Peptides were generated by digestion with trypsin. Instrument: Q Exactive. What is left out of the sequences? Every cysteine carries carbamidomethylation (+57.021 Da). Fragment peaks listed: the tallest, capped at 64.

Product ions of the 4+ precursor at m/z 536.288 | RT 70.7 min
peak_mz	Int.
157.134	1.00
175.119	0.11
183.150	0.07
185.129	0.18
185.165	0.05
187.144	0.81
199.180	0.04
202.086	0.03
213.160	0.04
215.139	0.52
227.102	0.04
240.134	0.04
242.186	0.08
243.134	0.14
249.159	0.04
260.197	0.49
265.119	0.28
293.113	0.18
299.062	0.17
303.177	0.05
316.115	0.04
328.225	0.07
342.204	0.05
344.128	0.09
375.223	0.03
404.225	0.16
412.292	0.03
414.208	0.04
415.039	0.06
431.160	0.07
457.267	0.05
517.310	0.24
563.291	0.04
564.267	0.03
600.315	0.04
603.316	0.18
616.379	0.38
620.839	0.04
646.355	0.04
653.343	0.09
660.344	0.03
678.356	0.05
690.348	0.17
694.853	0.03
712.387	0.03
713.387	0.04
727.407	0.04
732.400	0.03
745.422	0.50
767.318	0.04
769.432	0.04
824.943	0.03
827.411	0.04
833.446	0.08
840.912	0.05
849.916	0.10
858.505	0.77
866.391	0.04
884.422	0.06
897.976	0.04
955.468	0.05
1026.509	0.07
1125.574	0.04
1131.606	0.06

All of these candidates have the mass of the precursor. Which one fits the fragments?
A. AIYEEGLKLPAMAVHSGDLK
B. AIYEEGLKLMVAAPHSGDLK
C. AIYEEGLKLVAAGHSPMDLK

Option C.

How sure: 99%
Matched peaks:
157.13	a2
185.13	b2
242.19	y2-H2O
260.20	y2
316.12	EEG internal
344.13	PMD internal
375.22	y3
412.29	GLKL internal
414.21	y7²⁺
431.16	SPMD internal
563.29	y11²⁺
603.32	y5
653.34	y18³⁺
690.35	y6
824.94	y16-NH3²⁺
827.41	y7
833.45	y16²⁺
884.42	y8
897.98	y17²⁺
955.47	y9
1026.51	y10
1125.57	y11
Looks chimeric with: TLLEVLTQR/2 at m/z 536.82, with y1 175.12, b2 215.14, y2 303.18, b3 328.23, y3 404.23, b4 457.27, y4 517.31, y5 616.38, y6 745.42, y7 858.51